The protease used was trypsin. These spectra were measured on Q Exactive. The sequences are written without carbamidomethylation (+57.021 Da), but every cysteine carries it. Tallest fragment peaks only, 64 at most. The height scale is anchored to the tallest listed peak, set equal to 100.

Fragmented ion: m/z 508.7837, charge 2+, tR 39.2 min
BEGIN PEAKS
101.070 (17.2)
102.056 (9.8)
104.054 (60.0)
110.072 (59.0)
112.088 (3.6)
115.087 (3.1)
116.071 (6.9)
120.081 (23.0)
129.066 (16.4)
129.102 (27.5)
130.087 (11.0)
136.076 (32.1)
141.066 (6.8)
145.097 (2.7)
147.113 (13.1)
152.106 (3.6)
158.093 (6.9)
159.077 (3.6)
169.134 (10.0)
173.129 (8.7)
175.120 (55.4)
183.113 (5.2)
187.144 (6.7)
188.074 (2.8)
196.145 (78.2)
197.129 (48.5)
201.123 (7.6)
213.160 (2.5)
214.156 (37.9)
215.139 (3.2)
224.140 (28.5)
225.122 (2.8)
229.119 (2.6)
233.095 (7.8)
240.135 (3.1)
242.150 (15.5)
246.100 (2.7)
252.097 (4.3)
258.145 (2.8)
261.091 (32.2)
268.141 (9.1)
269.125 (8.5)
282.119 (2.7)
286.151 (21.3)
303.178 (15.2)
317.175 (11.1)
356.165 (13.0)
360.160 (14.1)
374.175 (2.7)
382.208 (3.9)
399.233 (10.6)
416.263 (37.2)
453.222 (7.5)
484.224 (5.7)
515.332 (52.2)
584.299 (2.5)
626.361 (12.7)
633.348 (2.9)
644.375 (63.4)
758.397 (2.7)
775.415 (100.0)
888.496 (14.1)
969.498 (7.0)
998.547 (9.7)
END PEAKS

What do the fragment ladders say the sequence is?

Since the precursor at m/z 508.7837 has charge 2+, its neutral mass is 1015.553 Da.

The y series is read from the C-terminus and starts from water plus a proton (19.018):
y1 175.120: +156.102 = R
y2 303.178: +128.058 = Q
y3 416.263: +113.085 = L/I
y4 515.332: +99.069 = V
y5 644.375: +129.043 = E
y6 775.415: +131.040 = M
y7 888.496: +113.081 = L/I
From the final y ion to the whole peptide (MH+): 128.06 = Q

Calculated mass 1015.548 Da; matched peptide QLMEVIQR. Caveat: nothing in these steps tells L from I.

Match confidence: 0.99
Interpreted peaks: 175.120: y1, 303.178: y2, 416.263: y3, 515.332: y4, 644.375: y5, 775.415: y6, 888.496: y7, 242.150: b2, 158.093: y1-NH3, 286.151: y2-NH3, 399.233: y3-NH3, 626.361: y5-H2O, 224.140: b2-H2O, 225.122: b2-NH3, 356.165: b3-NH3, 484.224: b4-H2O, 101.070: a1, 214.156: a2, 201.123: EV-CO internal, 213.160: VI internal, 229.119: EV internal, 233.095: ME-CO internal, 261.091: ME internal, 360.160: MEV internal, 374.175: LME internal, 102.056: Imm-E, 104.054: Imm-M, 112.088: Imm-R-NH3